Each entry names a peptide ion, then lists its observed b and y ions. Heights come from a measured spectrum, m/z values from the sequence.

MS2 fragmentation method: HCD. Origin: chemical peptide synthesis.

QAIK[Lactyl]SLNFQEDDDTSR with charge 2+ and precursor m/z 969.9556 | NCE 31
175.119:53% y(1), 200.103:69% b(2), 262.151:11% y(2), 313.187:100% b(3), 363.199:42% y(3)
478.226:11% y(4), 513.303:24% b(4), 593.253:31% y(5), 600.335:8% b(5), 613.750:24% y(10)(2+)
708.279:25% y(6), 837.322:8% y(7), 965.381:11% y(8), 1112.449:46% y(9), 1226.492:46% y(10)
1339.576:11% y(11), 1426.608:29% y(12), 1626.724:31% y(13)

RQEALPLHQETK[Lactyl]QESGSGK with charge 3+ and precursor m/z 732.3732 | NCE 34
147.113:27% y(1), 204.134:26% y(2), 291.166:13% y(3), 348.188:12% y(4), 348.195:12% b(6)(2+)
435.220:30% y(5), 473.267:19% b(8)(2+), 485.247:10% b(4), 537.296:21% b(9)(2+), 564.262:24% y(6)
598.331:66% b(5), 601.817:22% b(10)(2+), 652.341:10% b(11)(2+), 692.321:14% y(7), 694.326:33% y(12)(2+)
752.399:10% b(12)(2+), 808.468:100% b(7), 880.950:13% b(14)(2+), 892.437:20% y(8), 945.526:27% b(8)
993.485:27% y(9), 1122.527:34% y(10), 1250.586:34% y(11), 1387.645:11% y(12)

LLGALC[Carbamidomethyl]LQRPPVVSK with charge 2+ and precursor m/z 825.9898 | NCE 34
147.113:40% y(1), 227.175:31% b(2), 234.145:65% y(2), 284.197:62% b(3), 333.213:28% y(3)
355.234:56% b(4), 592.334:11% y(10)(2+), 626.387:64% y(6), 628.349:9% b(6), 648.876:12% y(11)(2+)
712.906:38% y(13)(2+), 769.448:15% y(14)(2+), 782.488:26% y(7), 910.547:43% y(8), 1023.631:55% y(9)
1025.592:57% b(9), 1183.662:100% y(10), 1296.746:68% y(11), 1318.766:21% b(12), 1367.783:11% y(12)
1417.835:34% b(13), 1424.804:77% y(13)